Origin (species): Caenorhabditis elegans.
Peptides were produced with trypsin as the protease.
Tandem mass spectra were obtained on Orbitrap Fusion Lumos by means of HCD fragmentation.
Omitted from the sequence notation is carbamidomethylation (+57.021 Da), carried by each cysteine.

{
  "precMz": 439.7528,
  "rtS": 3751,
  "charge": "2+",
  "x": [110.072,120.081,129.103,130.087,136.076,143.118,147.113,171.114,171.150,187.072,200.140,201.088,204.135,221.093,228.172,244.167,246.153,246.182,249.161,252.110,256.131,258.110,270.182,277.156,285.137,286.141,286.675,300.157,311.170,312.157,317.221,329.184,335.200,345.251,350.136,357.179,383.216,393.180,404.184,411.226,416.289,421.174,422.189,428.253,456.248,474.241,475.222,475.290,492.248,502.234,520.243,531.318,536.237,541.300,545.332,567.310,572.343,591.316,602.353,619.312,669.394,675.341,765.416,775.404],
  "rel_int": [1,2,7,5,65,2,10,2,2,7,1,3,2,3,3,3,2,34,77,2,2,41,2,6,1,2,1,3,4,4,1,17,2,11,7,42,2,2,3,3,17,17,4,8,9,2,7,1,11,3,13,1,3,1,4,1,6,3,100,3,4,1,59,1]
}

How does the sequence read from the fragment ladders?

Converting the precursor at m/z 439.7528 (2+) to neutral mass gives 877.491 Da.

From the C-terminus, the y series, with water plus one proton (19.018) as its origin:
y1 147.113: +128.095 = K
y2 246.182: +99.069 = V
y3 345.251: +99.069 = V
y4 416.289: +71.038 = A
y5 545.332: +129.043 = E
y6 602.353: +57.021 = G
y7 765.416: +163.063 = Y
The gap from the last y ion to the whole peptide (MH+) is 113.08, which corresponds to L/I

Answer: the peptide is LYGEAVVK, with calculated mass 877.491 Da. Note that the steps do not separate L from I.

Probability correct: 99%
Marked peaks: 129.103 (y1-H2O); 130.087 (y1-NH3); 136.076 (immonium Y); 143.118 (int AV-CO); 147.113 (y1); 171.114 (int AV); 187.072 (int GE); 201.088 (int EA); 221.093 (int YG); 228.172 (y2-H2O); 246.182 (y2); 249.161 (a2); 258.110 (int GEA); 270.182 (int AVV); 277.156 (b2); 300.157 (int EAV); 345.251 (y3); 350.136 (int YGE); 357.179 (int GEAV); 383.216 (y7^2+); 416.289 (y4); 421.174 (int YGEA); 545.332 (y5); 602.353 (y6); 765.416 (y7)